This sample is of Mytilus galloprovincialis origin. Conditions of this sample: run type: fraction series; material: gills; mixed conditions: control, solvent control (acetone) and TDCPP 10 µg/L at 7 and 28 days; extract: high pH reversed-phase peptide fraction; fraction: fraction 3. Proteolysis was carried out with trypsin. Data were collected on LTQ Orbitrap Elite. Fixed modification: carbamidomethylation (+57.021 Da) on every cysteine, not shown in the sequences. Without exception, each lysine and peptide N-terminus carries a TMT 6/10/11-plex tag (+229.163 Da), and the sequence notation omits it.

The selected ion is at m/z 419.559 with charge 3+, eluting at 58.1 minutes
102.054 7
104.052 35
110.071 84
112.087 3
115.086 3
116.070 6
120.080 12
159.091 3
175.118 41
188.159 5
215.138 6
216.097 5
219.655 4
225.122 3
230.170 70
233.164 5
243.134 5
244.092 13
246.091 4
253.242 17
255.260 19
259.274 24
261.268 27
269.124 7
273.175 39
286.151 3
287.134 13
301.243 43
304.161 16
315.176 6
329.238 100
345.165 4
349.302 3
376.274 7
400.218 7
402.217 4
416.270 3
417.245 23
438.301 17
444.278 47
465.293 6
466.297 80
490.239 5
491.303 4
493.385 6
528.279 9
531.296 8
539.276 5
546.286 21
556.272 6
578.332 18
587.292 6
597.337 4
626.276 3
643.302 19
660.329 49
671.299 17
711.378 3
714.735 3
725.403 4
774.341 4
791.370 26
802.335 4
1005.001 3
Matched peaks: y1 +R = 175.118 | y2 +E = 304.161 | y3 +L = 417.245 | y4 +E = 546.286 | y5 +N = 660.329 | y6 +M = 791.370 | b1 +V = 329.238 | b2 +H = 466.297 | b3 +M = 597.337 | b4 +N = 711.378 | y2-H2O = 286.151 | y2-NH3 = 287.134 | y3-NH3 = 400.218 | y4-H2O = 528.279 | y5-NH3 = 643.302 | y6-NH3 = 774.341 | a1 = 301.243 | a2 = 438.301 | EL-CO internal = 215.138 | NE-CO internal = 216.097 | EL-H2O internal = 225.122 | EL internal = 243.134 | NE internal = 244.092 | MN internal = 246.091 | immonium E = 102.054 | immonium M = 104.052 | immonium H = 110.071 | immonium R-NH3 = 112.087 | cleaved tag = 230.170
Hits: {"VHMNELER": "almost certain, 99%"}
Molecular formula: C50[13C]4H90N15[15N]O16S; Calculated monoisotopic mass: 1255.6546 Da; Explained intensity: 68%; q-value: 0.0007; Protein: Actinin alpha (MGAL_10B074205, A0A8B6H3U1); Stretches of unproven order: none